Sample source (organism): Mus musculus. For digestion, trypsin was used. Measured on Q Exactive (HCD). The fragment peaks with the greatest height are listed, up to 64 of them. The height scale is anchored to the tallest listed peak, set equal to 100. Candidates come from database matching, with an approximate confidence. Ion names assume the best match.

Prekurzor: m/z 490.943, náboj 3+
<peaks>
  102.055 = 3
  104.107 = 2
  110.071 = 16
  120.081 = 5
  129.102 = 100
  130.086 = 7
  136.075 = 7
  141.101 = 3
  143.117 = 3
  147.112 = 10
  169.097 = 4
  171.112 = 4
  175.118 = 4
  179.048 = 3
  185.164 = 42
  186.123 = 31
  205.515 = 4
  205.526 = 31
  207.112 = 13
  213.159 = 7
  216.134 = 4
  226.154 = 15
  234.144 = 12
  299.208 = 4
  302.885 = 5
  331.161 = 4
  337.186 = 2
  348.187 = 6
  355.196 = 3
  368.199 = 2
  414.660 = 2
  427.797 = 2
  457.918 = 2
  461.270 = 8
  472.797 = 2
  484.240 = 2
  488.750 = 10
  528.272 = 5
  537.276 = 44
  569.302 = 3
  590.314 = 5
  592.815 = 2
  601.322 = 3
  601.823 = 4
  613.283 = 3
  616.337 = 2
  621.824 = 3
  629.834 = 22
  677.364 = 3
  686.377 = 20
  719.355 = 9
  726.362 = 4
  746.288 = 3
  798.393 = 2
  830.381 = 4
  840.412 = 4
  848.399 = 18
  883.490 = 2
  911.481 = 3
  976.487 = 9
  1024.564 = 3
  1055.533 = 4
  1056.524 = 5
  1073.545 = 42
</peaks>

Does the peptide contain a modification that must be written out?
Yes. What should be reported: deamidation on Q7.

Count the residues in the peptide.
The peptide has 13 residues.

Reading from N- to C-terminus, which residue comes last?
It is lysine (K).

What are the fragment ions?
147.112 is y1 +K | 234.144 is y2 +S | 348.187 is y3 +N | 461.270 is y4 +L | 590.314 is y5 +E | 719.355 is y6 +E | 848.399 is y7 +Q[Deamidated] | 976.487 is y8 +K | 488.750 is y8²⁺ | 1073.545 is y9 +P | 537.276 is y9²⁺ | 601.322 is y10²⁺ +K | 629.834 is y11²⁺ +G | 686.377 is y12²⁺ +L | 457.918 is y12³⁺ | 213.159 is b2 +VL | 129.102 is y1-H2O | 130.086 is y1-NH3 | 216.134 is y2-H2O | 331.161 is y3-NH3 | 830.381 is y7-H2O | 1055.533 is y9-H2O | 1056.524 is y9-NH3 | 528.272 is y9-H2O²⁺ | 592.815 is y10-NH3²⁺ | 677.364 is y12-H2O²⁺ | 185.164 is a2 | 143.117 is internal-LG-CO | 171.112 is internal-LG | 186.123 is internal-GK | 226.154 is internal-KP | 299.208 is internal-LGK | 355.196 is internal-PKQ[Deamidated] | 484.240 is internal-PKQ[Deamidated]E | 613.283 is internal-PKQ[Deamidated]EE | 726.362 is internal-PKQ[Deamidated]EEL | 102.055 is immonium E

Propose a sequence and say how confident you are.
VLGKPKQ[Deamidated]EELNSK - 99%